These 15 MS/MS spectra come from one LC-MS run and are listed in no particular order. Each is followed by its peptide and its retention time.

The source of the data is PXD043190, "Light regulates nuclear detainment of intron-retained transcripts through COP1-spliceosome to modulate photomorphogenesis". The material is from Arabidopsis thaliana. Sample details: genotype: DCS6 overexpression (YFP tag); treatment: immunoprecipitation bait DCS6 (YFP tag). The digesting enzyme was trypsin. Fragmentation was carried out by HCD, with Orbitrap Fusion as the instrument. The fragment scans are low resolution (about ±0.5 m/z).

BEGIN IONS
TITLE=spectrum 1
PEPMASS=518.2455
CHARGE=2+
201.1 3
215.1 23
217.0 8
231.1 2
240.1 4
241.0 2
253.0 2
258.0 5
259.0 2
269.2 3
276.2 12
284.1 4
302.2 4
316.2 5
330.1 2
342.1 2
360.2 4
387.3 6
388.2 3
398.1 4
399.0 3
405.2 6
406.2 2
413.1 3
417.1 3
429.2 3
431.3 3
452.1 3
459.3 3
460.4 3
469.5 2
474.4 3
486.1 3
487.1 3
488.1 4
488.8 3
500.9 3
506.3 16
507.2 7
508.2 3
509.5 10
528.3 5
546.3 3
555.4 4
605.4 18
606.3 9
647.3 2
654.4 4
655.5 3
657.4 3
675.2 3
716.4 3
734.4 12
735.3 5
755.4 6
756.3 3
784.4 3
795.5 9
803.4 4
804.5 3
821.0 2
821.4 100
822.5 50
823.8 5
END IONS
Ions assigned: 276.2 y2 +EK; 405.2 y3 +E; 506.3 y4 +T; 605.4 y5 +V; 734.4 y6 +E; 821.4 y7 +S; 215.1 b2 +DV; 302.2 b3 +S; 716.4 y6-H2O; 803.4 y7-H2O; 284.1 b3-H2O; 413.1 b4-H2O; 509.5 p-H2O++; 406.2 y3 iso1; 507.2 y4 iso1; 606.3 y5 iso1; 735.3 y6 iso1; 804.5 y7-H2O iso1; 822.5 y7 iso1
Shortlist:
  DVSEVTEEK, 0.99
Recorded at 26.9 min

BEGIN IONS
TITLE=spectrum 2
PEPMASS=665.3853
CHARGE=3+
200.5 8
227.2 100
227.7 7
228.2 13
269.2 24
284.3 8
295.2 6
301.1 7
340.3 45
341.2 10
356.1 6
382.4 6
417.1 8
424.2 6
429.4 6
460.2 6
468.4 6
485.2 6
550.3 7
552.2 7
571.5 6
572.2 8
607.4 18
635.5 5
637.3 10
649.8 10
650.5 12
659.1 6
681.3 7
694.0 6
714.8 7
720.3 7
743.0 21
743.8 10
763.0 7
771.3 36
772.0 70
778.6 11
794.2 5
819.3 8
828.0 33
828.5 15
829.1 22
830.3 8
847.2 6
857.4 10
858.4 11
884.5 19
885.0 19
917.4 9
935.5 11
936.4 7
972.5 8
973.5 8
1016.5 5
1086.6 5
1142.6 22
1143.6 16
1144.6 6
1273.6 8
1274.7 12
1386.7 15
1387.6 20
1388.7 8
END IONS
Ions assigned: 269.2 y2 +LH; 382.4 y3 +I; 550.3 y5 +PA; 607.4 y6 +G; 720.3 y7 +L; 857.4 y8 +H; 429.4 y8++; 972.5 y9 +D; 1142.6 y11 +GL; 649.8 y13++ +GV; 743.0 y15++ +GE; 828.0 y17++ +LG; 884.5 y18++ +L; 227.2 b2 +LL; 340.3 b3 +L; 284.3 b6++ +LGG; 1274.7 b13; 771.3 y16++ or b16++; 1143.6 y11 iso1
Shortlist:
  LLLLGGEGVGLDHLGPAILH, 0.99
Recorded at 77.3 min

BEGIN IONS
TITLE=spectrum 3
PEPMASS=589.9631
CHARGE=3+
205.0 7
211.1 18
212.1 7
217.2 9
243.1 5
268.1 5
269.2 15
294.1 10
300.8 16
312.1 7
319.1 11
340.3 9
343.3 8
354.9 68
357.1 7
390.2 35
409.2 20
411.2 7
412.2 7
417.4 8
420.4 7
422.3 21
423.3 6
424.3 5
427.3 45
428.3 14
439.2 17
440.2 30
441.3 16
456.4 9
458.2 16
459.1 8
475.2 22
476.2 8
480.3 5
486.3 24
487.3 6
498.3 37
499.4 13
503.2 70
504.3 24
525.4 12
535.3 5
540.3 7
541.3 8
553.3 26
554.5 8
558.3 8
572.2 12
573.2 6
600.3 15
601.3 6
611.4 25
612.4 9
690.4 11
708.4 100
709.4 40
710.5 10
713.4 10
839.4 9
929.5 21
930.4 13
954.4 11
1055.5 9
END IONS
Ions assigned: 269.2 y2 +IH; 340.3 y3 +A; 441.3 y4 +T; 498.3 y5 +G; 611.4 y6 +L; 708.4 y7 +P; 354.9 y7++; 839.4 y8 +M; 420.4 y8++; 954.4 y9 +D; 1055.5 y10 +T; 205.0 b2 +M[+15.9949]G; 319.1 b3 +N; 390.2 b4 +A; 503.2 b5 +L; 600.3 b6 +P; 300.8 b6++; 713.4 b7 +L; 929.5 b9 +TD; 480.3 y5-H2O; 411.2 y8-H2O++; 486.3 b5-NH3; 456.4 b9-H2O++; 487.3 b5-NH3 iso1; 499.4 y5 iso1; 504.3 b5 iso1; 601.3 b6 iso1; 612.4 y6 iso1; 709.4 y7 iso1; 930.4 b9 iso1
Shortlist:
  M[+15.9949]GNALPLTDMPLGTAIH, 0.99
Recorded at 69.1 min

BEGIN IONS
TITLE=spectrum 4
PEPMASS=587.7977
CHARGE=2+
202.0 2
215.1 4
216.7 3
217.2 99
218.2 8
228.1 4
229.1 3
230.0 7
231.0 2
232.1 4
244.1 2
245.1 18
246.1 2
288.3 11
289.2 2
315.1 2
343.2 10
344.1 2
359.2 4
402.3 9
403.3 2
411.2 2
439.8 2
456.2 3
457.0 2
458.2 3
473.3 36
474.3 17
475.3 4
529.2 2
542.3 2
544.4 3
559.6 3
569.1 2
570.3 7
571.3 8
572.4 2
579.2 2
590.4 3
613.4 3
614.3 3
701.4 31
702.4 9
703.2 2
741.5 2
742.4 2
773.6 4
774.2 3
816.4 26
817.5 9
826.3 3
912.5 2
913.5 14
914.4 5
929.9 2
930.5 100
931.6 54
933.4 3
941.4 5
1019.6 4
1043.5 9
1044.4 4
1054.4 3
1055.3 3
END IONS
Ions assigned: 232.1 y2 +GR; 402.3 y4 +GL; 473.3 y5 +A; 701.4 y7 +ID; 816.4 y8 +D; 930.5 y9 +N; 1043.5 y10 +I; 245.1 b2 +MI; 359.2 b3 +N; 474.3 b4 +D; 215.1 y2-NH3; 571.3 y6-NH3; 913.5 y9-NH3; 217.2 a2; 403.3 y4 iso1; 475.3 b4 iso1; 572.4 y6-NH3 iso1; 817.5 y8 iso1; 914.4 y9-NH3 iso1; 931.6 y9 iso1; 1044.4 y10 iso1
Shortlist:
  MINDIDAGLGR, 0.99
Recorded at 47.3 min

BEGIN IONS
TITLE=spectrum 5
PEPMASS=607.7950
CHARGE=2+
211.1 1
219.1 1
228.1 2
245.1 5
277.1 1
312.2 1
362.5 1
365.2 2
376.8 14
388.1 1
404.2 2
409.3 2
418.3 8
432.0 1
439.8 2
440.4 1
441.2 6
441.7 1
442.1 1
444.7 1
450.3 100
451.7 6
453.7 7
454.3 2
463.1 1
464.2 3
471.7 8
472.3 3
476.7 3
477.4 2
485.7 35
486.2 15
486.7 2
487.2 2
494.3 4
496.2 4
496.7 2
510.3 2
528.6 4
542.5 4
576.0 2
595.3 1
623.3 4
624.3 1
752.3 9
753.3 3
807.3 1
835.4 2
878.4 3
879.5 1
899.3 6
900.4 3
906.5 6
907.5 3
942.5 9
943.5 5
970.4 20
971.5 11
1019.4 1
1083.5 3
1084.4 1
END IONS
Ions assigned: 245.1 y2 +LL; 494.3 b4; 623.3 b5 +E; 752.3 b6 +E; 376.8 b6++; 899.3 b7 +M[+15.9949]; 450.3 b7++; 970.4 b8 +A; 485.7 b8++; 1083.5 b9 +L; 942.5 a8; 624.3 b5 iso1; 753.3 b6 iso1; 900.4 b7 iso1; 971.5 b8 iso1; 1084.4 b9 iso1
Shortlist:
  ARHEEEM[+15.9949]ALL, 0.99
Recorded at 31.7 min

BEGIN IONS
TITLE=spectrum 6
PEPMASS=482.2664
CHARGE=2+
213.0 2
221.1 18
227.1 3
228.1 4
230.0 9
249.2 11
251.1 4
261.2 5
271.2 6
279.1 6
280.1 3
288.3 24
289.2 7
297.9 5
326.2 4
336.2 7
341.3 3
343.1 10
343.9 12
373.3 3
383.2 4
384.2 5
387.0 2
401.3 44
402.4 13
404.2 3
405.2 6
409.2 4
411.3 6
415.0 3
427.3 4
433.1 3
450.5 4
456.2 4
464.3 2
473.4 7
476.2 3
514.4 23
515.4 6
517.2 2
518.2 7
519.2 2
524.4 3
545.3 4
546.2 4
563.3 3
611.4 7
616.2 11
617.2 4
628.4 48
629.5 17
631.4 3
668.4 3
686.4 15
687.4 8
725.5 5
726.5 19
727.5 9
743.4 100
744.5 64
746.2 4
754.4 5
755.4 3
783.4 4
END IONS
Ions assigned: 288.3 y2 +LR; 401.3 y3 +I; 514.4 y4 +L; 628.4 y5 +N; 743.4 y6 +D; 221.1 b2 +GY; 336.2 b3 +D; 563.3 b5 +NL; 271.2 y2-NH3; 611.4 y5-NH3; 725.5 y6-H2O; 726.5 y6-NH3; 545.3 b5-H2O; 546.2 b5-NH3; 402.4 y3 iso1; 515.4 y4 iso1; 629.5 y5 iso1; 727.5 y6-NH3 iso1
Shortlist:
  GYDNLILR, 0.99
Recorded at 50.7 min

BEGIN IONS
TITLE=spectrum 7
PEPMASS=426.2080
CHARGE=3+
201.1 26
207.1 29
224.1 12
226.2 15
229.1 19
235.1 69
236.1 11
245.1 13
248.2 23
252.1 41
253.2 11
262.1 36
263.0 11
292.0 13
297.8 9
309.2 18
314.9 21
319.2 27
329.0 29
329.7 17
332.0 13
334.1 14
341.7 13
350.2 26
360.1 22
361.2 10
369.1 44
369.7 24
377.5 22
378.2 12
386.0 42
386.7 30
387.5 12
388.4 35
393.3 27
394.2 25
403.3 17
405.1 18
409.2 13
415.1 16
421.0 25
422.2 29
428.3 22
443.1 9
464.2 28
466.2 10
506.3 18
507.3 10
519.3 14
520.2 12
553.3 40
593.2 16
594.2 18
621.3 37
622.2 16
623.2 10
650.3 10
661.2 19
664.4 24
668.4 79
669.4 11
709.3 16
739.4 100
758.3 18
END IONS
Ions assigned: 262.1 y2 +DK; 393.3 y3 +M; 506.3 y4 +L; 621.3 y5 +D; 758.3 y6 +H; 428.3 y7++ +P; 388.4 y10+++ +HGL; 252.1 b2 +NH; 309.2 b3 +G; 422.2 b4 +L; 519.3 b5 +P; 386.0 b7++ +HD; 245.1 y2-NH3; 235.1 b2-NH3; 405.1 b4-NH3; 224.1 a2; 622.2 y5 iso1
Shortlist:
  NHGLPHDLMDK, 0.99
Recorded at 31.8 min

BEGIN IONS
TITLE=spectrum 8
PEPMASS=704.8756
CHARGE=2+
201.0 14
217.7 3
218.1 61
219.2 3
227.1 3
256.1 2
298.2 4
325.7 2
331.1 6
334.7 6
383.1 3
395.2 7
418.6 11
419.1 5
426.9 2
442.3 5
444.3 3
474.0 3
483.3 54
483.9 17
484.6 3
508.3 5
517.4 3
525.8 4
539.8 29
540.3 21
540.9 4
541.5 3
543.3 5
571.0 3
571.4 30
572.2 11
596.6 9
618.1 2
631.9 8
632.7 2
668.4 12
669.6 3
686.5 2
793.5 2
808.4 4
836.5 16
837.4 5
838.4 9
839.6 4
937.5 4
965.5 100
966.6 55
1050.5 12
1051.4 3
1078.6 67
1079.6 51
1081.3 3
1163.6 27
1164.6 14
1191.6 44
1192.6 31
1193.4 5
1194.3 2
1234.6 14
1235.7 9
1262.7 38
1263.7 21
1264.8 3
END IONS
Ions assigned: 218.1 y2 +AQ; 331.1 y3 +L; 444.3 y4 +L; 838.4 y8; 256.1 b2 +VR; 442.3 b4 +GE; 571.4 b5 +E; 668.4 b6 +P; 836.5 b8 +PA; 965.5 b9 +E; 483.3 b9++; 1078.6 b10 +L; 539.8 b10++; 1191.6 b11 +L; 596.6 b11++; 1262.7 b12 +A; 631.9 b12++; 543.3 a5; 937.5 a9; 1050.5 a10; 1163.6 a11; 1234.6 a12; 572.2 b5 iso1; 669.6 b6 iso1; 837.4 b8 iso1; 839.6 y8 iso1; 966.6 b9 iso1; 1079.6 b10 iso1; 1192.6 b11 iso1; 1263.7 b12 iso1
Shortlist:
  VRGEEPPAELLAQ, 0.99
Recorded at 49.1 min

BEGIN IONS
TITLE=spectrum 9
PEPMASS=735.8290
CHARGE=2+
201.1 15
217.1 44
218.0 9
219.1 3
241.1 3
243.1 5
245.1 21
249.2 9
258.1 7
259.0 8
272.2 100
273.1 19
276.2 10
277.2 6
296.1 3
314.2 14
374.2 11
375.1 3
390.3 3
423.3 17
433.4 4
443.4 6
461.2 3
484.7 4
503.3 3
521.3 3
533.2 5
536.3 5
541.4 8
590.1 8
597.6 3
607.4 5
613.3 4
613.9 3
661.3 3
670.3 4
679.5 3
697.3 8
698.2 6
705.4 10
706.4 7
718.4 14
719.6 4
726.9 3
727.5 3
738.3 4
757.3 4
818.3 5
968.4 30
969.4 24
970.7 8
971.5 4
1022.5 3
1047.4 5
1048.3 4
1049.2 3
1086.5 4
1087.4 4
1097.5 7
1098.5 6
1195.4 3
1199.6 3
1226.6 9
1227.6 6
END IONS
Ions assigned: 272.2 y2 +PR; 541.4 y5 +GPD; 757.3 y7 +SE; 968.4 y9 +PN; 484.7 y9++; 1097.5 y10 +E; 1226.6 y11 +E; 613.9 y11++; 245.1 b2 +MI; 374.2 b3 +E; 503.3 b4 +E; 1199.6 b11; 697.3 b6-NH3; 217.1 a2; 726.9 p-H2O++; 375.1 b3 iso1; 1227.6 y11 iso1
Shortlist:
  MIEEPNSEGPDPR, 0.99
Recorded at 33.8 min

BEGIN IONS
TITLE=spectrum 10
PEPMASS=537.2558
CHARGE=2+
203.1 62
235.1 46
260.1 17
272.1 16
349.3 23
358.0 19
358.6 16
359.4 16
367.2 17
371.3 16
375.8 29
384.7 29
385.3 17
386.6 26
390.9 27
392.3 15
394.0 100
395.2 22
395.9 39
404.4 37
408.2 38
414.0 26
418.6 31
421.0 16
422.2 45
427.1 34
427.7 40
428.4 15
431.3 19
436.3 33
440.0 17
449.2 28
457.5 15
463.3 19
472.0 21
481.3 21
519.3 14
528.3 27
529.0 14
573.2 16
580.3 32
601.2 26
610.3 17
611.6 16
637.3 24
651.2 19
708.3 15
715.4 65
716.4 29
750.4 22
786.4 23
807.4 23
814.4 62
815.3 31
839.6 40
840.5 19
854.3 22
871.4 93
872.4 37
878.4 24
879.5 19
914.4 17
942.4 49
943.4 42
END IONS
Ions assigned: 203.1 y2 +AL; 260.1 y3 +G; 610.3 y6 +HNV; 839.6 y8 +TQ; 235.1 b2 +SM[+15.9949]; 601.2 b5 +TQH; 715.4 b6 +N; 814.4 b7 +V; 871.4 b8 +G; 942.4 b9 +A; 786.4 a7; 914.4 a9; 528.3 p-H2O++; 716.4 b6 iso1; 815.3 b7 iso1; 840.5 y8 iso1; 872.4 b8 iso1
Shortlist:
  SM[+15.9949]TQHNVGAL, 0.99
Recorded at 28.1 min

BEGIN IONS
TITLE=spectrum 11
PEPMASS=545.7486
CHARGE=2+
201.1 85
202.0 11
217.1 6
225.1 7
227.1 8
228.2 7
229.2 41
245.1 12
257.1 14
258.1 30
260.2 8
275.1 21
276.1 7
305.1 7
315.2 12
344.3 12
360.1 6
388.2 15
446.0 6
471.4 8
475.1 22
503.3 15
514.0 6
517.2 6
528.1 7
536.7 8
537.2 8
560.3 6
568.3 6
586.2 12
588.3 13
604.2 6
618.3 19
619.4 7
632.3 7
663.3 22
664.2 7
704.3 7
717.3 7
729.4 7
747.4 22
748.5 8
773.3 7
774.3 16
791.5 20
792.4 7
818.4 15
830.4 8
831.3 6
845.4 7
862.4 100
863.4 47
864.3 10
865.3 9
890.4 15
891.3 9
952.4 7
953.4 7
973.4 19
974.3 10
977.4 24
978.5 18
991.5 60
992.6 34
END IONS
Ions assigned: 275.1 y2 +QK; 388.2 y3 +I; 503.3 y4 +D; 618.3 y5 +D; 747.4 y6 +E; 862.4 y7 +D; 991.5 y8 +E; 229.2 b2 +VE; 344.3 b3 +D; 588.3 b5 +ED; 257.1 y2-H2O; 258.1 y2-NH3; 729.4 y6-H2O; 845.4 y7-NH3; 201.1 a2; 560.3 a5; 536.7 p-H2O++; 619.4 y5 iso1; 748.5 y6 iso1; 863.4 y7 iso1; 992.6 y8 iso1
Shortlist:
  VEDEDDIQK, 0.99
Recorded at 23.8 min

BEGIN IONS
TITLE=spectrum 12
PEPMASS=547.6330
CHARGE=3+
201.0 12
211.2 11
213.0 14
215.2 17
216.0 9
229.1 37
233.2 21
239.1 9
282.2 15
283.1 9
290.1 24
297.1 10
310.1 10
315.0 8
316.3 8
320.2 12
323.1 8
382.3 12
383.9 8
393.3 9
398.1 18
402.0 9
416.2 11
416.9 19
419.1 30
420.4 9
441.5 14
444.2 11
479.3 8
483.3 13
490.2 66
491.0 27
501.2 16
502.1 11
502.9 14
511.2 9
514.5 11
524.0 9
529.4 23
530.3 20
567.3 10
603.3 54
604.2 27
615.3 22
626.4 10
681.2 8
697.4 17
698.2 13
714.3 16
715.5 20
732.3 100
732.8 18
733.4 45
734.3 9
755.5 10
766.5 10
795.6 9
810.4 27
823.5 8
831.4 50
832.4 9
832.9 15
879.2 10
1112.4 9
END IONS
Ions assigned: 290.1 y2 +DR; 419.1 y3 +E; 490.2 y4 +A; 603.3 y5 +L; 732.3 y6 +E; 831.4 y7 +V; 529.4 b5; 626.4 b6 +P; 697.4 b7 +A; 810.4 b8 +I; 714.3 y6-H2O; 567.3 b11-H2O++; 416.2 b4 or y7++; 491.0 y4 iso1; 604.2 y5 iso1; 832.4 y7 iso1
Shortlist:
  SQSLLPAIVELAEDR, 0.99
Recorded at 80.5 min

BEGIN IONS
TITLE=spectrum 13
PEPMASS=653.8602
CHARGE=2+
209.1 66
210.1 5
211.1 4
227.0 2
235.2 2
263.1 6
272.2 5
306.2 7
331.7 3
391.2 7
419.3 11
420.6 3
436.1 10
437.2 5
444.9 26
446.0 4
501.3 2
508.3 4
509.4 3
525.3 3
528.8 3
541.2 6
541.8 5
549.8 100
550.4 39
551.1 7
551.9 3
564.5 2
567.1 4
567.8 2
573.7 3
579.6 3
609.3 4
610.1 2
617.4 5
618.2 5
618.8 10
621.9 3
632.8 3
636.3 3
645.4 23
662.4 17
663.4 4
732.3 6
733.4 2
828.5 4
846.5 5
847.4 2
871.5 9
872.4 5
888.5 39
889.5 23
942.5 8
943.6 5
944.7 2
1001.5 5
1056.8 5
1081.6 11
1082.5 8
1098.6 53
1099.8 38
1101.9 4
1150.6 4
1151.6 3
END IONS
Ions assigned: 272.2 y2 +PR; 525.3 y4 +PR; 662.4 y5 +H; 331.7 y5++; 888.5 y7 +PE; 444.9 y7++; 1001.5 y8 +I; 501.3 y8++; 1098.6 y9 +P; 549.8 y9++; 618.8 y10++ +H; 209.1 b2 +AH; 306.2 b3 +P; 419.3 b4 +I; 508.3 y4-NH3; 871.5 y7-NH3; 1081.6 y9-NH3; 391.2 a4; 663.4 y5 iso1; 872.4 y7-NH3 iso1; 889.5 y7 iso1; 1082.5 y9-NH3 iso1; 1099.8 y9 iso1
Shortlist:
  AHPIPEHPRPR, 0.99
Recorded at 19.6 min

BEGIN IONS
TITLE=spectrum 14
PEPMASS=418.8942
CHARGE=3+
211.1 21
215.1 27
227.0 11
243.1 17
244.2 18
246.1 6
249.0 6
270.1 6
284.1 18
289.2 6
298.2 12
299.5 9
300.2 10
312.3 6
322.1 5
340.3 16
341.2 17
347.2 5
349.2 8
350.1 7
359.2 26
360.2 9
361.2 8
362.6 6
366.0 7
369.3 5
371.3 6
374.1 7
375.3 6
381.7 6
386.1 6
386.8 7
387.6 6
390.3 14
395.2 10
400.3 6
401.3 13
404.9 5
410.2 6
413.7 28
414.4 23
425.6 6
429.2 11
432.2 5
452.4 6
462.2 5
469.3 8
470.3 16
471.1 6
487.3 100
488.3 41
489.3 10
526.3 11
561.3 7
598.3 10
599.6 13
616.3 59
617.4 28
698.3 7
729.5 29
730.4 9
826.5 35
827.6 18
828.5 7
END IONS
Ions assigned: 390.3 y3 +SRK; 487.3 y4 +P; 616.3 y5 +E; 729.5 y6 +I; 826.5 y7 +P; 413.7 y7++; 243.1 b2 +IE; 300.2 b3 +G; 429.2 b4 +E; 526.3 b5 +P; 470.3 y4-NH3; 598.3 y5-H2O; 401.3 a4; 215.1 a2 or b4++; 244.2 y4++ or y6+++; 471.1 y4-NH3 iso1; 488.3 y4 iso1; 617.4 y5 iso1; 730.4 y6 iso1; 827.6 y7 iso1
Shortlist:
  IEGEPIEPSRK, 0.99
Recorded at 27.0 min

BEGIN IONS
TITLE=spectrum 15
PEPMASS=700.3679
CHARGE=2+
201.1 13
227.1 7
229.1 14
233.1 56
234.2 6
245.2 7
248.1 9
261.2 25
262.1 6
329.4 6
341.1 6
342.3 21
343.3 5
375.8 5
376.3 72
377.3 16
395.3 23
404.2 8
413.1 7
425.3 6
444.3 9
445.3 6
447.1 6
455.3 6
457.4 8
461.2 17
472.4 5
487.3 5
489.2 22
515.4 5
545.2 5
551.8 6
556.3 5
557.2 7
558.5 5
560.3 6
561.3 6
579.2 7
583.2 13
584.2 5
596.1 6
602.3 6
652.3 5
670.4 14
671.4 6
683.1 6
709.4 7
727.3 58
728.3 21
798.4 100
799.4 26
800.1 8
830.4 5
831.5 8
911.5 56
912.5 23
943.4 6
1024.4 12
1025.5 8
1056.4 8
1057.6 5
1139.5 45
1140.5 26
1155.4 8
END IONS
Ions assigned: 248.1 y2 +TK; 395.3 y3 +F; 583.2 y5 +GM; 670.4 y6 +S; 727.3 y7 +G; 798.4 y8 +A; 911.5 y9 +L; 1024.4 y10 +L; 1139.5 y11 +D; 261.2 b2 +FL; 376.3 b3 +D; 489.2 b4 +L; 602.3 b5 +L; 652.3 y6-H2O; 709.4 y7-H2O; 233.1 a2; 461.2 a4; 377.3 b3 iso1; 584.2 y5 iso1; 671.4 y6 iso1; 728.3 y7 iso1; 912.5 y9 iso1; 1025.5 y10 iso1; 1140.5 y11 iso1
Shortlist:
  FLDLLAGSGMFTK, 0.99
Recorded at 77.1 min